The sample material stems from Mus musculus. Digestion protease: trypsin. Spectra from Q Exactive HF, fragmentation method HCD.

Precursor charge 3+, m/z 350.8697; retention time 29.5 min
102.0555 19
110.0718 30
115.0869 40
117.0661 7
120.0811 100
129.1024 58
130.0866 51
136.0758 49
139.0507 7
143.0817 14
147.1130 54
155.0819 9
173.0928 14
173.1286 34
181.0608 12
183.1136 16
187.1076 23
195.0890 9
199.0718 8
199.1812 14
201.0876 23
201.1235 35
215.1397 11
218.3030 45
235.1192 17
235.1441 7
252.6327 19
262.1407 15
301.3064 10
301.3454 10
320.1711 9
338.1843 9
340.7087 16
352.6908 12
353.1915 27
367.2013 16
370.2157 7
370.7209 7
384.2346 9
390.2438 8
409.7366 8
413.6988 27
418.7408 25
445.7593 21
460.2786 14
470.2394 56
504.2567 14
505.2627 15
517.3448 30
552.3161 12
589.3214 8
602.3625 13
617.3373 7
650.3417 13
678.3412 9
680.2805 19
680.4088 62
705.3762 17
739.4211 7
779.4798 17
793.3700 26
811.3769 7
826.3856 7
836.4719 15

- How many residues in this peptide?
  It has 9 residues.

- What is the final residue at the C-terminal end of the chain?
  Lysine, i.e. K.

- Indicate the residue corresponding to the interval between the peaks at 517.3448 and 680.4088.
  They sit 163.0640 apart, and that matches tyrosine (Y) (residue mass 163.0633).

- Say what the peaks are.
  147.11 → y1 +K
517.34 → y4 +TRL
680.41 → y5 +Y
340.71 → y5++
779.48 → y6 +V
390.24 → y6++
143.08 → b2 +AA
129.10 → y1-H2O
130.09 → y1-NH3
445.76 → y7-H2O++
115.09 → a2
102.06 → Imm-E
136.08 → Imm-Y

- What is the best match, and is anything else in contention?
  AAEVYTRLK
Match confidence: high
Other candidates: none

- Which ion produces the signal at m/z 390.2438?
  m/z 390.2438 corresponds to y6++, i.e. the last 6 residues (VYTRLK), charge 2+.

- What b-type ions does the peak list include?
  b2.

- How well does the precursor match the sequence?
  Calculated m/z: 350.8696; error: +0.3 ppm.

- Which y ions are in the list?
  y1, y4, y5 and y6.